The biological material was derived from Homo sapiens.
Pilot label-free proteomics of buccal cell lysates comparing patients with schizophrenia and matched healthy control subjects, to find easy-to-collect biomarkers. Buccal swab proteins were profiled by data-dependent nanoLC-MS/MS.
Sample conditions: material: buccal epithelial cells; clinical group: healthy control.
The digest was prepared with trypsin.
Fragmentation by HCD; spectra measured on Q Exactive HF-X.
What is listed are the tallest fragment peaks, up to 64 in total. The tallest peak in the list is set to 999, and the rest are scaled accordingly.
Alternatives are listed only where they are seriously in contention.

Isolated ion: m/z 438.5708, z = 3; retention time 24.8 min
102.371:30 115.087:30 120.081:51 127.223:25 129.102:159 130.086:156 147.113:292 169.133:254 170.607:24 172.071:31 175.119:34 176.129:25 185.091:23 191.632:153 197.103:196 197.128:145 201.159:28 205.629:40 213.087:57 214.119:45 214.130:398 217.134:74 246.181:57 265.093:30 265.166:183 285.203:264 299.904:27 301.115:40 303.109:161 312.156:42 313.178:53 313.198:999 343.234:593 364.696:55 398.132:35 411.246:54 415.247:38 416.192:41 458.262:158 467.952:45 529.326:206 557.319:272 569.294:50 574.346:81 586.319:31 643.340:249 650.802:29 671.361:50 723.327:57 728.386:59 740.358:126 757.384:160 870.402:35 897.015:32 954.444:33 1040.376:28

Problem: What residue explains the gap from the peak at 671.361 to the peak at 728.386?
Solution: Gap 57.025: glycine (G), residue mass 57.021.

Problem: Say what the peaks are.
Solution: 147.113 (y1 +K), 246.181 (y2 +V), 343.234 (y3 +P), 458.262 (y4 +D), 586.319 (y5 +Q), 643.340 (y6 +G), 757.384 (y7 +N), 214.130 (b2 +GR), 313.198 (b3 +V), 205.629 (b4++ +P), 557.319 (b5 +F), 671.361 (b6 +N), 728.386 (b7 +G), 364.696 (b7++), 129.102 (y1-H2O), 130.086 (y1-NH3), 569.294 (y5-NH3), 740.358 (y7-NH3), 197.103 (b2-NH3), 954.444 (b9-NH3), 285.203 (a3), 529.326 (a5), 169.133 (internal VP-CO), 172.071 (internal NG), 185.091 (internal DP-CO), 197.128 (internal VP), 213.087 (internal DP), 301.115 (internal GQD), 312.156 (internal DPV), 416.192 (internal PFNG), 120.081 (immonium F)

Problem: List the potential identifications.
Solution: GRVPFNGQDPVK, very strong